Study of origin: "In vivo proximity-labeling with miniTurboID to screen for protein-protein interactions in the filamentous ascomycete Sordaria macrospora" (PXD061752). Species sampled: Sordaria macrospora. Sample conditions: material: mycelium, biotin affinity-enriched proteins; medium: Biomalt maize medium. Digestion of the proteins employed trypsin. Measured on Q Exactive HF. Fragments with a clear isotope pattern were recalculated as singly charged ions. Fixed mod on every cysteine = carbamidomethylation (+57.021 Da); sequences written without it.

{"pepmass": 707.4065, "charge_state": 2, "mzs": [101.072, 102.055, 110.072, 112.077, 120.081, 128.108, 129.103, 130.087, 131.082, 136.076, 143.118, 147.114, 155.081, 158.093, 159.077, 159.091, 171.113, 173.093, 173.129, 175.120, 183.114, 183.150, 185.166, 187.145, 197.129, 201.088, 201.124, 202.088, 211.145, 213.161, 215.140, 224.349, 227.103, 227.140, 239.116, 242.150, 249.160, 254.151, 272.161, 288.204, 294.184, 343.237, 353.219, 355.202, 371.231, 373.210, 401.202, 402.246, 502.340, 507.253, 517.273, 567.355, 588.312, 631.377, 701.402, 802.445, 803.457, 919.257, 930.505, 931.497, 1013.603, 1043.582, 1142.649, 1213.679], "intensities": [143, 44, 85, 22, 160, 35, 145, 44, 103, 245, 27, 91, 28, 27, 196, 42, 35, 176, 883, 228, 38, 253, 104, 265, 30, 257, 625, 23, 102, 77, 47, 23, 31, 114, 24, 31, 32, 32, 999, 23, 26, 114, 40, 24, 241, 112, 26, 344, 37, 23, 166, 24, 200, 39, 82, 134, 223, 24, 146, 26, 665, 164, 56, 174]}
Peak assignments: b3 (272.16), a2 (173.13), y9 (1013.60), b2 (201.12), IT-28 internal (187.15), AE internal (201.09), PI-28 internal (183.15), y1 (175.12), y7 (803.46), TA internal (173.09), y11 (1213.68), a4 (373.21), PI internal (211.15), y10 (1142.65), IT internal (215.14), E immonium (102.06), y5 (631.38), b2-18 (183.11), y4 (502.34), VA internal (171.11), b3-18 (254.15), EP internal (227.10), IT-18 internal (197.13), TA-18 internal (155.08), y1-17 (158.09), VA-28 internal (143.12), b4 (401.20), y2 (288.20)
Likeliest peptide: TVAEPITAETILR
Reliability: strong
Formula: C62H108N16O21
Precursor error: +7.7 ppm